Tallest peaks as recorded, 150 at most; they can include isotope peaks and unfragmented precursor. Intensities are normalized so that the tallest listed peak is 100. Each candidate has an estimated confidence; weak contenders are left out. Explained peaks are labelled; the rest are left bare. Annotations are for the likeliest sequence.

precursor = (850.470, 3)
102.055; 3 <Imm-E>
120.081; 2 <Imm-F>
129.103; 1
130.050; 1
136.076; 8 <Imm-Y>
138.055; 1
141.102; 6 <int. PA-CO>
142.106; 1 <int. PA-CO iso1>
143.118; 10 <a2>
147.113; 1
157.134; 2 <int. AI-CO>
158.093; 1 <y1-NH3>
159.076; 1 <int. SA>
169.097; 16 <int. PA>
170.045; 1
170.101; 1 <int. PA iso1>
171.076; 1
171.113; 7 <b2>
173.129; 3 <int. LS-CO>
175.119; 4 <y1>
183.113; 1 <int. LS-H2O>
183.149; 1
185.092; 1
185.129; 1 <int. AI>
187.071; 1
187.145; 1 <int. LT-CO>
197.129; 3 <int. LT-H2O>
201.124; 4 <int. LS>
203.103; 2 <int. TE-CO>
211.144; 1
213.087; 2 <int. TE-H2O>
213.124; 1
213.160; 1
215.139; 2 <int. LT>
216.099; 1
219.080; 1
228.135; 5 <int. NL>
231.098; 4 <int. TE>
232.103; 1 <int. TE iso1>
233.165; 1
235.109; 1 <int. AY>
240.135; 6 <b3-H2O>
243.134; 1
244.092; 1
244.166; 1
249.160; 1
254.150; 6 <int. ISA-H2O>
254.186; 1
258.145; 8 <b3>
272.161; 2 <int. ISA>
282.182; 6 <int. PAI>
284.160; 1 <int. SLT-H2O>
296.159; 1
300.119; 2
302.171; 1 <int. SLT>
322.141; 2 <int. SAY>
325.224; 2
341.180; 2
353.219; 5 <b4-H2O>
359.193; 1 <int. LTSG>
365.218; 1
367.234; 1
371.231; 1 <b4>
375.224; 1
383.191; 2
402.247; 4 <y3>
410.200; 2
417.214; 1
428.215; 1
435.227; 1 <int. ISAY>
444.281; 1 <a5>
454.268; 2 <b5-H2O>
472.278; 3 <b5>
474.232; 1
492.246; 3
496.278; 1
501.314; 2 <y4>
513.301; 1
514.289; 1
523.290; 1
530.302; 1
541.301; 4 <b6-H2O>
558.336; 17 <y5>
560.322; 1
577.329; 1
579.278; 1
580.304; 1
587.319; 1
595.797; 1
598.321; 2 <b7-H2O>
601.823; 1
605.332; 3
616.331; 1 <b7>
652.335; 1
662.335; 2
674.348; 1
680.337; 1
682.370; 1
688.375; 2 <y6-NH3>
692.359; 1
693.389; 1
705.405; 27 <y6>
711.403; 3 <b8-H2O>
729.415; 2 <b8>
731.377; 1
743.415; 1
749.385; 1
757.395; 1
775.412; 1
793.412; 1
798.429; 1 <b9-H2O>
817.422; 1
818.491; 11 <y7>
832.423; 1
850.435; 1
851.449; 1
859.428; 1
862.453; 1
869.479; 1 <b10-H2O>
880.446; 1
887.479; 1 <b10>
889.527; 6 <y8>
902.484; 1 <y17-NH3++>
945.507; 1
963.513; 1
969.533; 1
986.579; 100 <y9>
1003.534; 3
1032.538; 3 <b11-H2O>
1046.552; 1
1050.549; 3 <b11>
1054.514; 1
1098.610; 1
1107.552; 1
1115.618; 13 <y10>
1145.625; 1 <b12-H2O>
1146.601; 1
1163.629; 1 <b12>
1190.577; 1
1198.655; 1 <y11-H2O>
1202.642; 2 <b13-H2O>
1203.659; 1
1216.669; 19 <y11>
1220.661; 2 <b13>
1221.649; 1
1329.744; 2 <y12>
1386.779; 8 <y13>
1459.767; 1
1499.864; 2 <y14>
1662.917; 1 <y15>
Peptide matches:
1. GLSLTSGISAYLGITEPAIFGVNLR	0.99
Molecular formula: C116H189N29O35
Calculated mass: 2548.3901 Da
Protein match: PTS system trehalose-specific EIIBC component (treP, P39794)
Precursor neutral mass: 2548.388 Da
Stretches of unproven order: G1-L2, S6-G7, S9-A10, N23-L24

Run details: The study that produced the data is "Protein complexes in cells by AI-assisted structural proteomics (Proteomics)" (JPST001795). The sample analysed here came from Bacillus subtilis subsp. subtilis str. 168. The sample: strain: 168. The proteins underwent trypsin digestion. Spectrometer: Q Exactive.